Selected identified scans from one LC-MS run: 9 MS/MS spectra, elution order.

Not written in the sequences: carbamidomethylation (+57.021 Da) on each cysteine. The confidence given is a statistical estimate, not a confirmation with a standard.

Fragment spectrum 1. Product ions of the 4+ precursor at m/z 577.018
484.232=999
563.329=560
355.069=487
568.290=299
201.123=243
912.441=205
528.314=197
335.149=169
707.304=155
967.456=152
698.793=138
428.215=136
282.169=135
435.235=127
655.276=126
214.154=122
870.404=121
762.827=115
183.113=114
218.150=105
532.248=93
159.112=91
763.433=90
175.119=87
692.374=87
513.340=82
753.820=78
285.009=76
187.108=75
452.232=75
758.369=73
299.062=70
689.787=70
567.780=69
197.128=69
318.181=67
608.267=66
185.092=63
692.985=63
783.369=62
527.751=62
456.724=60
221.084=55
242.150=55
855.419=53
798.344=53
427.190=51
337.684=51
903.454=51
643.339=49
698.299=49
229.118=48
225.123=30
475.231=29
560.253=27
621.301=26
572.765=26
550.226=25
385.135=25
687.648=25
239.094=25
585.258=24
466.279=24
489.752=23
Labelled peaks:
201.123 a2
229.118 b2
282.169 y4^2+
337.684 y5-H2O^2+
466.279 y3
489.752 y8^2+
532.248 b9-H2O^2+
563.329 y4
572.765 precursor-NH3^4+
655.276 b11-H2O^2+
692.374 y5
692.985 y17^3+
698.793 b12-H2O^2+
762.827 b13-H2O^2+
798.344 b14-H2O^2+
Sequence: EVTDIRDHDMDSQAEPYRK (prob. 90%)

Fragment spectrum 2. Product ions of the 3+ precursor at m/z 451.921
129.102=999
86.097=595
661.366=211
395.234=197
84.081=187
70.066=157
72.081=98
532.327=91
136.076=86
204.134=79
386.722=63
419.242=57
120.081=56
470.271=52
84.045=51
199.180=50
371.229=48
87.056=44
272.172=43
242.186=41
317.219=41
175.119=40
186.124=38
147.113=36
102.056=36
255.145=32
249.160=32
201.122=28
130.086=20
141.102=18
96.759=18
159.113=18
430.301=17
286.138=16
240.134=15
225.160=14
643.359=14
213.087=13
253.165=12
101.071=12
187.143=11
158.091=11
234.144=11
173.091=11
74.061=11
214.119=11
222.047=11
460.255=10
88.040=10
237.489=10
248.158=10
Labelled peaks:
70.066 imm. P
74.061 y1^2+
84.045 imm. E-H2O
84.081 imm. K-NH3
86.097 imm. L/I
87.056 imm. N
88.040 imm. D
101.071 imm. Q
102.056 imm. E
129.102 y1-H2O
130.086 y1-NH3
147.113 y1
159.113 y3^2+
186.124 y2-H2O
204.134 y2
253.165 b2-NH3
317.219 y3
430.301 y4
470.271 b4
Sequence: LRAEPDNQLLGK (prob. 90%)

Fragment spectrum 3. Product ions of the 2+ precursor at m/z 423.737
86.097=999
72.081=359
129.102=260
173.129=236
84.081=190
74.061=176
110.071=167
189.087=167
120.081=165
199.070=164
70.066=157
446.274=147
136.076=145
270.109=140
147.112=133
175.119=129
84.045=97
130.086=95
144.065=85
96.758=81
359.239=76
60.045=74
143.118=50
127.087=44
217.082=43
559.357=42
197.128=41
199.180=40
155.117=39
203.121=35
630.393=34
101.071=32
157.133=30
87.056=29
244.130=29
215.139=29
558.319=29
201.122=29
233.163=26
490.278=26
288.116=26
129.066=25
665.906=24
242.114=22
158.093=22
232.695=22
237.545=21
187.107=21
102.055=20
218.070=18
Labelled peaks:
60.045 imm. S
74.061 imm. T
86.097 imm. L/I
158.093 y1-NH3
175.119 y1
189.087 a2
199.070 b2-H2O
217.082 b2
270.109 b3-H2O
288.116 b3
359.239 y3
446.274 y4
559.357 y5
630.393 y6
Sequence: DTALSIAR (prob. 99%)

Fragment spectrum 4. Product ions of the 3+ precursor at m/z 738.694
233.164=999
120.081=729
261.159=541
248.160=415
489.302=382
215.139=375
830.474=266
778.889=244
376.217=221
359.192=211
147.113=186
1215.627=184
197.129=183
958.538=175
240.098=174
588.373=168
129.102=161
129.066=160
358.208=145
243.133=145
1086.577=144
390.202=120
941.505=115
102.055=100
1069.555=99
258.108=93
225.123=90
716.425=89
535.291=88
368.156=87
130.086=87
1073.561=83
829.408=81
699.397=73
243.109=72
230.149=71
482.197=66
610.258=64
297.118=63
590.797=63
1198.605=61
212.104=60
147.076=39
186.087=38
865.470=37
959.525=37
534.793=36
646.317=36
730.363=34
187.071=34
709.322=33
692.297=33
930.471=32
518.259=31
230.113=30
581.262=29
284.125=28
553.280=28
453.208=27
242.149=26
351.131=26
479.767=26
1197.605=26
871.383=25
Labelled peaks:
102.055 a1
120.081 imm. F
129.102 y1-H2O
130.086 y1-NH3
147.113 y1
215.139 a2
225.123 b2-H2O
243.133 b2
258.108 int. ADA
284.125 int. PAD
730.363 y13^2+
778.889 y14^2+
829.408 y15^2+
865.470 y7
1073.561 y9
Sequence: EIEGQTPADAEAHFLENSKK (prob. 90%)
Likely co-fragmented peptide: FLEQQNQVLQTK, 2+, precursor 738.40. Ions: y2 248.160, b2 261.159, y3 376.217, b3 390.202, y4 489.302, b4 518.259, y5 588.373, b5 646.317, y6 716.425, y7 830.474, y10 1215.627

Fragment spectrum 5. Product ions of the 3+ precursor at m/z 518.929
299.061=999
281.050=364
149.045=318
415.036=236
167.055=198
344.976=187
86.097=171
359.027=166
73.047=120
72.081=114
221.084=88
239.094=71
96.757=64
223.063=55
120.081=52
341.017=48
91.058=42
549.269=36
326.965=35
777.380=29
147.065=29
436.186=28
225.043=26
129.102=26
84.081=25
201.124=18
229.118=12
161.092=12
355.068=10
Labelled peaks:
72.081 imm. V
84.081 imm. K-NH3
86.097 imm. L/I
120.081 imm. F
129.102 y1-H2O
161.092 a2
436.186 y3
549.269 y4
777.380 y6
Sequence: STFETLVDIICEK (prob. 90%)

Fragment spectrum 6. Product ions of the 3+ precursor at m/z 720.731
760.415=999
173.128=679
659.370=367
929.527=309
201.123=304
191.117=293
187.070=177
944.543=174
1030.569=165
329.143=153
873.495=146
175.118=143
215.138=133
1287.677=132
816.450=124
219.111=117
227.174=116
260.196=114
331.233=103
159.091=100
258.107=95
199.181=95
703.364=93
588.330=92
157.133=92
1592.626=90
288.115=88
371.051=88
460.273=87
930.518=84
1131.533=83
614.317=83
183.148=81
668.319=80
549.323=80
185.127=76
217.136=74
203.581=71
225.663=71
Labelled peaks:
157.133 int. LA-CO
185.127 int. LA
187.070 int. GE
199.181 int. LL-CO
215.138 int. LT
227.174 int. LL
258.107 int. QE
260.196 y2
329.143 int. AQE
331.233 y3
460.273 y4
588.330 y5
659.370 y6
703.364 b6
760.415 y7
816.450 b7
873.495 y8
929.527 b8
944.543 y9
1030.569 b9
1287.677 b12
Sequence: KLAMQMLLTGEAITAQEALK (prob. 99%)

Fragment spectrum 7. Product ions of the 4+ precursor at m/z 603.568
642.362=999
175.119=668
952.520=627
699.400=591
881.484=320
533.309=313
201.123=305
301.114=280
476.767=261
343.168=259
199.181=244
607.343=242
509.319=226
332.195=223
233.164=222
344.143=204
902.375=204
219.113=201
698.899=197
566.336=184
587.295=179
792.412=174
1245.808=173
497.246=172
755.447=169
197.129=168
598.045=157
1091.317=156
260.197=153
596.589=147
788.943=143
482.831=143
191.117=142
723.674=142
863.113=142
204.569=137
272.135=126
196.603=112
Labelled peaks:
301.114 b3
332.195 int. IAF
476.767 y9^2+
509.319 y4
533.309 y10^2+
566.336 y5
642.362 y12^2+
698.899 y13^2+
755.447 y14^2+
881.484 y8
902.375 b8
952.520 y9
Sequence: ANDITEEEIIAFIASEVGPHKK (prob. 90%)

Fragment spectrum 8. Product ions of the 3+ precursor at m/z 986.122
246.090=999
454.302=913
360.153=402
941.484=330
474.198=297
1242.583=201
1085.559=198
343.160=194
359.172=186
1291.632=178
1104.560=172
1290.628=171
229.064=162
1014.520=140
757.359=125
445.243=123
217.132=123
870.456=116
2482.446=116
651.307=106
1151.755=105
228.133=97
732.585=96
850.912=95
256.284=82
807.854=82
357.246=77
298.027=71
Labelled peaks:
228.133 int. NL
229.064 b2-NH3
246.090 b2
343.160 int. NLD
359.172 b3
360.153 int. DPF
474.198 b4
757.359 y6
870.456 y7
941.484 y8
1104.560 y9
1290.628 y10
1291.632 y10 iso1
Sequence: MNLDPFDIFTDEEVWYALECAHLK (prob. 90%)
Likely co-fragmented peptide: GFGSPQGMLLTETILNDVATACDLPPLK, 3+, precursor 986.84. Ions: y3 357.246, y4 454.302, y9 1014.520, y10 1085.559

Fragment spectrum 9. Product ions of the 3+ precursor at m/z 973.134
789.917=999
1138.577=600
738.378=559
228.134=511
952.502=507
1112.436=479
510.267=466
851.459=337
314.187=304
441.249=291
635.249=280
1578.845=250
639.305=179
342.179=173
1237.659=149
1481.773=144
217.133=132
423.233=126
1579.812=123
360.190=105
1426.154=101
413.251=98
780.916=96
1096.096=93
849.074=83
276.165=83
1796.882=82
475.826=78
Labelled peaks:
228.134 b2
276.165 y2
342.179 int. PPF
360.190 int. PVY
423.233 y3
441.249 int. PPFV
510.267 y4
635.249 int. PVYCD
639.305 y5
738.378 y6
780.916 y13-H2O^2+
789.917 y13^2+
851.459 y7
952.502 y8
1138.577 y9
1237.659 y10
1481.773 y12
1578.845 y13
Sequence: VQPVYCDFQSDPPFVWTLVESFTR (prob. 99%)

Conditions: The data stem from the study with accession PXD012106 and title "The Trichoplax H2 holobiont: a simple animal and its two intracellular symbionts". The sample under study is from Trichoplax sp. H2. Conditions of this sample: material: whole animals. The protein sample was treated with trypsin for digestion. Recorded with HCD fragmentation (instrument: Q Exactive).